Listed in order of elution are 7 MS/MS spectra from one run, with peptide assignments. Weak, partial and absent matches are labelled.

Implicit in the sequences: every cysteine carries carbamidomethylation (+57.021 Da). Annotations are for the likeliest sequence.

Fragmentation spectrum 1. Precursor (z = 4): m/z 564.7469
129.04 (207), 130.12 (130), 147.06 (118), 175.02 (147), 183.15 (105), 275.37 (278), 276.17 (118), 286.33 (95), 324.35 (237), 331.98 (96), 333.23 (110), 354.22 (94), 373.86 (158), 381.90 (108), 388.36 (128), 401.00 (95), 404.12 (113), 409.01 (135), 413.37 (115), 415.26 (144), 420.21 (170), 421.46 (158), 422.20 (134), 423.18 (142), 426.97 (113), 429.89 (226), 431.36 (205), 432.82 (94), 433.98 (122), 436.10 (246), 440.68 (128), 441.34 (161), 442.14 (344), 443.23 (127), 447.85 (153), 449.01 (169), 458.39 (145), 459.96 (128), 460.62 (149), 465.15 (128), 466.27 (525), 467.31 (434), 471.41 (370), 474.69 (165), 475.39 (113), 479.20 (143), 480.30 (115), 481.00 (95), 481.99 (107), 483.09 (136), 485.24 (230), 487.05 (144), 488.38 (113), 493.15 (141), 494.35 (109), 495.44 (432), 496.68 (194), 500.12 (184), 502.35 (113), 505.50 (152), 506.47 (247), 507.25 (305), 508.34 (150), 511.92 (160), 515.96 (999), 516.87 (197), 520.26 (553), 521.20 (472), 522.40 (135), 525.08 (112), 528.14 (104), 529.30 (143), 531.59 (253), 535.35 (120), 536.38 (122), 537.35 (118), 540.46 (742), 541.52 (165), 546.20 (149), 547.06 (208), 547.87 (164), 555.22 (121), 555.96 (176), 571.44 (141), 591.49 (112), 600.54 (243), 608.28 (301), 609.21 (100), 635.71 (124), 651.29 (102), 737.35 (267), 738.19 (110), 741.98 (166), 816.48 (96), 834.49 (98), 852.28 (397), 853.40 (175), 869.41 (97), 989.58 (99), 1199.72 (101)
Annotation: 175.02 is y1; 333.23 is y3; 420.21 is y4; 608.28 is y6; 737.35 is y7; 852.28 is y8; 495.44 is y9 2+; 600.54 is y11 2+; 422.20 is b6 2+; 507.25 is b12 3+; 354.22 is b3-H3PO4; 429.89 is b7-H3PO4 2+; 129.04 is a1; 540.46 is p-H3PO4 4+; 609.21 is y6 isotope; 738.19 is y7 isotope; 853.40 is y8 isotope
Proposed peptides: {"RNT[+79.9663]SHS[+79.9663]ITPIHDESTSASR": "40%", "RNTS[+79.9663]HS[+79.9663]ITPIHDESTSASR": "30%", "RNTSHS[+79.9663]IT[+79.9663]PIHDESTSASR": "10%", "RNTS[+79.9663]HSIT[+79.9663]PIHDESTSASR": "5%"}
The peaks do not settle the modification site.

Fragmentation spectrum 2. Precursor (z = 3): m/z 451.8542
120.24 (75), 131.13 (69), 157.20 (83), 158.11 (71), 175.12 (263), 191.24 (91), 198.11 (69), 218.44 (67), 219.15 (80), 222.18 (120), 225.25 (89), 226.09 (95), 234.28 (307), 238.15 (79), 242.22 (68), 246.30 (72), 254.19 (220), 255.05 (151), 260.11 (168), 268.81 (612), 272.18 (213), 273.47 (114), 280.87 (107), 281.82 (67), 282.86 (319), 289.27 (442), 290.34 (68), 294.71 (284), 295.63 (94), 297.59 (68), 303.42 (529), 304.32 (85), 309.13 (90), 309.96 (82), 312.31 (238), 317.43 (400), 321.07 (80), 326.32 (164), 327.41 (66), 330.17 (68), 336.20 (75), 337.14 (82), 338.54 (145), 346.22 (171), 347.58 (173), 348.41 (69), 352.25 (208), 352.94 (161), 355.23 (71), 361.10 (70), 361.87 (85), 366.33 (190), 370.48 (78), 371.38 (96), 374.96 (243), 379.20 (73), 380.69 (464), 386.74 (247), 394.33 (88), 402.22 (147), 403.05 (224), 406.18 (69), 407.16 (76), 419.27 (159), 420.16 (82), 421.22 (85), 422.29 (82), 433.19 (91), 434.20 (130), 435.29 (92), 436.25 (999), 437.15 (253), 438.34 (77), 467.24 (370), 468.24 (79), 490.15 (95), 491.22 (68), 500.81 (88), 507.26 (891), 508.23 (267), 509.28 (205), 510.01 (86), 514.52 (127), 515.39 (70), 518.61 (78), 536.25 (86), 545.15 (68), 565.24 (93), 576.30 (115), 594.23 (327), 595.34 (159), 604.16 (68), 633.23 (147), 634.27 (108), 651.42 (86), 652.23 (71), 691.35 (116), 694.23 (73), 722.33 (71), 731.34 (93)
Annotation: 175.12 is y1; 289.27 is y2; 436.25 is y3; 507.26 is y4; 691.35 is y6; 346.22 is y6 2+; 380.69 is b6 2+; 272.18 is y2-NH3; 565.24 is b5-H3PO4; 594.23 is y5 or y10 2+; 437.15 is y3 isotope; 508.23 is y4 isotope
Proposed peptides: {"S[+79.9663]ATRS[+79.9663]PSAFNR": "85%", "SAT[+79.9663]RS[+79.9663]PSAFNR": "10%"}
The peaks do not settle the modification site.
Calculated mass: 1352.5275 Da
Share of listed intensity explained: 28%
Residues the ladder does not order: S1-S5

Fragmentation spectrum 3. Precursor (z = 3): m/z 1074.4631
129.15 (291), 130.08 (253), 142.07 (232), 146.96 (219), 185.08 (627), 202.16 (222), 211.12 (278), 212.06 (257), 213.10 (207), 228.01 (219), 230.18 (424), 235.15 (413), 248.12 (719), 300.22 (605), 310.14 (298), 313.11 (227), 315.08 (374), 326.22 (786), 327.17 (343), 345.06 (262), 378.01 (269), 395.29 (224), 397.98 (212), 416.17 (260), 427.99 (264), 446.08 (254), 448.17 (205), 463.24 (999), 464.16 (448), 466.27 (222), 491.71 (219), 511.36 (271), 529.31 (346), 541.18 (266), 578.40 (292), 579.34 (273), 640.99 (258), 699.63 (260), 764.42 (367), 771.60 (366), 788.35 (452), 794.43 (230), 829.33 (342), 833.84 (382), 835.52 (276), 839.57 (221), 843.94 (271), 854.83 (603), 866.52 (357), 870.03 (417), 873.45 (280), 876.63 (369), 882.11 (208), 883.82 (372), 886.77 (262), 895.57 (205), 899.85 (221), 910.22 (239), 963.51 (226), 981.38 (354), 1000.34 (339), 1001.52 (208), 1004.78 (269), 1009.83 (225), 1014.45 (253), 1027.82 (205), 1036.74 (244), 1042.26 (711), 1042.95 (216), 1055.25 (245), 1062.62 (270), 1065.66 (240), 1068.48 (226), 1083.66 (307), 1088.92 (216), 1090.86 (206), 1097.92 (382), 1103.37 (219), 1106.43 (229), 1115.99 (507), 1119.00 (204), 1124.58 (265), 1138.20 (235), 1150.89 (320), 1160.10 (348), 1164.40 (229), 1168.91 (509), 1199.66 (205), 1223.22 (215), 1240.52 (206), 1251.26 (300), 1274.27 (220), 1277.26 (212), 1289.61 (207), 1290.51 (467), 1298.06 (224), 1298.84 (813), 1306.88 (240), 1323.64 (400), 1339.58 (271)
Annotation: 146.96 is y1; 248.12 is y2; 463.24 is y4; 578.40 is y5; 788.35 is y7; 764.42 is y14 2+; 1014.45 is y18 2+; 1298.84 is y23 2+; 185.08 is b2; 300.22 is b3; 529.31 is b5; 1323.64 is b12; 1055.25 is b19 2+; 1083.66 is b20 2+; 1240.52 is y12-NH3; 1298.06 is y24-H3PO4 2+; 1168.91 is b22-H3PO4 2+; 1042.26 is p-H3PO4 3+; 1068.48 is p-H2O 3+
Proposed peptides: {"LADQTPHDDNSENCPNRSGGST[+79.9663]PLDSQTK": "75%", "LADQTPHDDNSENCPNRSGGS[+79.9663]TPLDSQTK": "15%"}
The peaks do not settle the modification site.

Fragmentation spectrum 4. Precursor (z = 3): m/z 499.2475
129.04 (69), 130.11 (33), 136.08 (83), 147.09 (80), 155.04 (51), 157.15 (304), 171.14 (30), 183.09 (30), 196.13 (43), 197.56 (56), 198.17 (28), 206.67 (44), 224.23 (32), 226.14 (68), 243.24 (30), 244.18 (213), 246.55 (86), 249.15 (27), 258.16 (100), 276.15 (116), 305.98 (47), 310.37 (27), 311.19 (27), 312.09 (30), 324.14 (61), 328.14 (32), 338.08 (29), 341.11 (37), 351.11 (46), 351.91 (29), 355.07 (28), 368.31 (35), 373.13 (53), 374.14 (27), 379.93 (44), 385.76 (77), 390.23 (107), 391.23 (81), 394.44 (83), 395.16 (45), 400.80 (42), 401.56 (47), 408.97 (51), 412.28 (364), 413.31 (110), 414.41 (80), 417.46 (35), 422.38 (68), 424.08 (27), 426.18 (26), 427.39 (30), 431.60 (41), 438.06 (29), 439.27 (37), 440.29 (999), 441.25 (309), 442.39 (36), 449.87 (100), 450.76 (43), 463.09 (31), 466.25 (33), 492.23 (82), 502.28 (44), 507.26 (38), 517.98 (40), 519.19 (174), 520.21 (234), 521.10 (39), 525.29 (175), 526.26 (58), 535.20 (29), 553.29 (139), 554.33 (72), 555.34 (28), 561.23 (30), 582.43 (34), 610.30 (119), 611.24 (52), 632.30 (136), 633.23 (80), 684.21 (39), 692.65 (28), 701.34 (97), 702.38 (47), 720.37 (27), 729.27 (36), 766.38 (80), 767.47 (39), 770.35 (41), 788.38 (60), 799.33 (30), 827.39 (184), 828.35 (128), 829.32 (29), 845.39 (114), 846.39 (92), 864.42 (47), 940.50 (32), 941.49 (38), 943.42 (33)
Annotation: 147.09 is y1; 276.15 is y2; 390.23 is y3; 519.19 is y4; 632.30 is y5; 799.33 is y6; 943.42 is y8; 244.18 is b2; 341.11 is b3; 440.29 is b4; 553.29 is b5; 610.30 is b6; 864.42 is b8; 258.16 is y2-H2O; 701.34 is y6-H3PO4; 788.38 is y7-H3PO4; 845.39 is y8-H3PO4; 226.14 is b2-H2O; 324.14 is b3-NH3; 766.38 is b8-H3PO4; 412.28 is a4; 525.29 is a5; 520.21 is y9-NH3 2+ or y9-H2O 2+; 441.25 is b4 isotope; 611.24 is b6 isotope; 702.38 is y6-H3PO4 isotope; 767.47 is b8-H3PO4 isotope
Proposed peptides: {"RSPVIGSS[+79.9663]LENEK": "80%", "RSPVIGS[+79.9663]SLENEK": "20%"}
The peaks do not settle the modification site.

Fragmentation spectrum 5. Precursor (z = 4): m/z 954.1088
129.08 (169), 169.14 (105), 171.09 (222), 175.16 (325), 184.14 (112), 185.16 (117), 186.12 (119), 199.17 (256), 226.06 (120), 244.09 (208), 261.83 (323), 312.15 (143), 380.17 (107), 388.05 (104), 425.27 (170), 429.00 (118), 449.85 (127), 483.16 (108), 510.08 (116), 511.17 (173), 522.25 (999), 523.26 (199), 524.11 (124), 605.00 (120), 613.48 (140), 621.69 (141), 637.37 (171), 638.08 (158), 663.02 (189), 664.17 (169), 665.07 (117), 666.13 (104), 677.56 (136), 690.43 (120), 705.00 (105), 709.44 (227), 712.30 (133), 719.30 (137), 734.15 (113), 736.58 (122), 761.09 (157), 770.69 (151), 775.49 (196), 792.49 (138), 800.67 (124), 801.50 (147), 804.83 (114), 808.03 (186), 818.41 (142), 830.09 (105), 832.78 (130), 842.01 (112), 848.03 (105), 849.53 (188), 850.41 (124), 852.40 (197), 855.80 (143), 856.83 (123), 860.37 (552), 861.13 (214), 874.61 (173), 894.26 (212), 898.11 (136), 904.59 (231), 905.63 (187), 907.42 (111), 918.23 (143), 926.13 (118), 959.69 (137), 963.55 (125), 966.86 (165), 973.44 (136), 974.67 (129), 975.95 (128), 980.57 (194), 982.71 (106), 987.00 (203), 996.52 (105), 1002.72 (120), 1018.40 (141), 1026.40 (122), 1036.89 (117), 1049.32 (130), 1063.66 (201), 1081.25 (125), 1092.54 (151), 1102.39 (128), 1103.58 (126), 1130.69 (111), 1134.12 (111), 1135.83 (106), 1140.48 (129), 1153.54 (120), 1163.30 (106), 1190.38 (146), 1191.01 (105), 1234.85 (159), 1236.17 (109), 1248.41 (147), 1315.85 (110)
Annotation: 175.16 is y1; 312.15 is y2; 425.27 is y3; 522.25 is y4; 261.83 is y4 2+; 637.37 is y5; 736.58 is y6; 907.42 is b9; 523.26 is y4 isotope
Proposed peptides: {"SGSTTDDDKGS[+79.9663]DKEDVM[+15.9949]GDGS[+79.9663]NDDDEDNVDPLHR": "15%", "SGS[+79.9663]TTDDDKGS[+79.9663]DKEDVM[+15.9949]GDGSNDDDEDNVDPLHR": "10%", "S[+79.9663]GSTTDDDKGS[+79.9663]DKEDVM[+15.9949]GDGSNDDDEDNVDPLHR": "10%", "SGSTT[+79.9663]DDDKGS[+79.9663]DKEDVM[+15.9949]GDGSNDDDEDNVDPLHR": "10%"}
The peaks do not settle the modification site.

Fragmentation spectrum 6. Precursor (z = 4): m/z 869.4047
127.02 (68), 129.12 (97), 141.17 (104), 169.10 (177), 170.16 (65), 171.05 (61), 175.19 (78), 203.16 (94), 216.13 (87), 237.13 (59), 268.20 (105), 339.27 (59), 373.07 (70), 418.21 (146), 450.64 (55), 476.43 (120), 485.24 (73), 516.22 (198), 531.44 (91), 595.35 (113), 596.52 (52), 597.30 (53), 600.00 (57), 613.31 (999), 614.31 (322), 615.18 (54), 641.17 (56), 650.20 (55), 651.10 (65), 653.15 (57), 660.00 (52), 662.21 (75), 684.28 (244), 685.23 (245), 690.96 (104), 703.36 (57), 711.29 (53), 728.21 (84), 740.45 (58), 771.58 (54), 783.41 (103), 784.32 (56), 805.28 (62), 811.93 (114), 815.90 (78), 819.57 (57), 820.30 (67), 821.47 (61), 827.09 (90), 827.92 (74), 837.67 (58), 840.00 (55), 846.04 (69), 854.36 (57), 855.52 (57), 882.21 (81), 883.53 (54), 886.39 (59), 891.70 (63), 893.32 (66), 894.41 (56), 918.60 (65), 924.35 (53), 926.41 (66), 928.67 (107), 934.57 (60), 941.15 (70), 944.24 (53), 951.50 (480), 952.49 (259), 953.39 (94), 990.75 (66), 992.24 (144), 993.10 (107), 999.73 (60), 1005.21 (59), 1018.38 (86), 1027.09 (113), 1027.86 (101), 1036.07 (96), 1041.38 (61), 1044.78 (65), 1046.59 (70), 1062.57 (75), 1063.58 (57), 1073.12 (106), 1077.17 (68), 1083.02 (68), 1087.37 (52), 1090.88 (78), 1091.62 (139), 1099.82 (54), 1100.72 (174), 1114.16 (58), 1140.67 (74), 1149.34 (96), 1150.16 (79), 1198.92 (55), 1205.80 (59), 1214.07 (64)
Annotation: 516.22 is y5; 613.31 is y6; 783.41 is y8; 854.36 is y9; 951.50 is y10; 476.43 is y10 2+; 203.16 is b2; 418.21 is b4; 1041.38 is b18 2+; 129.12 is y1-H2O; 595.35 is y6-H2O; 1062.57 is y11-NH3; 926.41 is b9-NH3; 684.28 is y7 or b7-NH3; 1036.07 is b19-H3PO4 2+ or y20-H2O 2+; 1091.62 is y30 3+ or b30 3+; 1149.34 is b20 2+ or b21-H3PO4 2+; 596.52 is y6-H2O isotope; 614.31 is y6 isotope; 784.32 is y8 isotope; 952.49 is y10 isotope; 1063.58 is y11-NH3 isotope
Proposed peptides: {"AMNTPEGKNES[+79.9663]FHDNLSESQVQPAVAPPNTGK": "80%", "AMNTPEGKNESFHDNLS[+79.9663]ESQVQPAVAPPNTGK": "10%"}
The peaks do not settle the modification site.

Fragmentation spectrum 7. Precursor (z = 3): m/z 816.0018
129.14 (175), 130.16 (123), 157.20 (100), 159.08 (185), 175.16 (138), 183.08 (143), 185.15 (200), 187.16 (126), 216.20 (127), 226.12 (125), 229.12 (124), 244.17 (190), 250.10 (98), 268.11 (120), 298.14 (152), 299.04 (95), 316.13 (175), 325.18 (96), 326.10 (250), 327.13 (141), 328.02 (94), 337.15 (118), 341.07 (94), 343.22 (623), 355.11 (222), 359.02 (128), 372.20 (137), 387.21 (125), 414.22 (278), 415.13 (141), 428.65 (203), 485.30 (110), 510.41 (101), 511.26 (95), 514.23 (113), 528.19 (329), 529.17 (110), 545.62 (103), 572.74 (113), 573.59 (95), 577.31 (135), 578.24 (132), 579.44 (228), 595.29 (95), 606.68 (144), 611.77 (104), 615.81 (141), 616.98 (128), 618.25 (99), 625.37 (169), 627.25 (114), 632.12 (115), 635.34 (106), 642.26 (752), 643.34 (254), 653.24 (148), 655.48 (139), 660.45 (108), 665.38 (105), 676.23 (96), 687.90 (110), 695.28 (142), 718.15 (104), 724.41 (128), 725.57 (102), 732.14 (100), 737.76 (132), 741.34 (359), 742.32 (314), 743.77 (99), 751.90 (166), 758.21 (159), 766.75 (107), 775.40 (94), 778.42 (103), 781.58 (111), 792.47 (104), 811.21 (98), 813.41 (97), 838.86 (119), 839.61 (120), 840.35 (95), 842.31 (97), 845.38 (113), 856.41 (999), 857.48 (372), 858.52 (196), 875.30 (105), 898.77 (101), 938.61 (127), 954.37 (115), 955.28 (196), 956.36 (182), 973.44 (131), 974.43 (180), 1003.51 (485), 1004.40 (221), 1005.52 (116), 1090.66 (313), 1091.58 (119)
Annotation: 175.16 is y1; 343.22 is y3; 414.22 is y4; 528.19 is y5; 642.26 is y6; 741.34 is y7; 856.41 is y8; 1003.51 is y9; 1090.66 is y10; 244.17 is b2; 372.20 is b3; 676.23 is b5; 387.21 is b6 2+; 973.44 is b8; 595.29 is b10 2+; 229.12 is y2-NH3; 325.18 is y3-H2O; 355.11 is b3-NH3; 529.17 is y5 isotope; 643.34 is y6 isotope; 857.48 is y8 isotope; 1091.58 is y10 isotope
Proposed peptides: {"NEQHS[+79.9663]PTVESS[+79.9663]SFDVNNAPAR": "55%", "NEQHS[+79.9663]PTVES[+79.9663]SSFDVNNAPAR": "30%", "NEQHS[+79.9663]PTVESSS[+79.9663]FDVNNAPAR": "10%"}
The peaks do not settle the modification site.

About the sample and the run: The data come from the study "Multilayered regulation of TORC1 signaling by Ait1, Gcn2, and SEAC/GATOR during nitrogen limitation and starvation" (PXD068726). The sample was taken from Saccharomyces cerevisiae. Protein cleavage by trypsin. Recorded on Orbitrap Fusion Lumos. Fragment masses are of low resolution, good to about 0.5 m/z.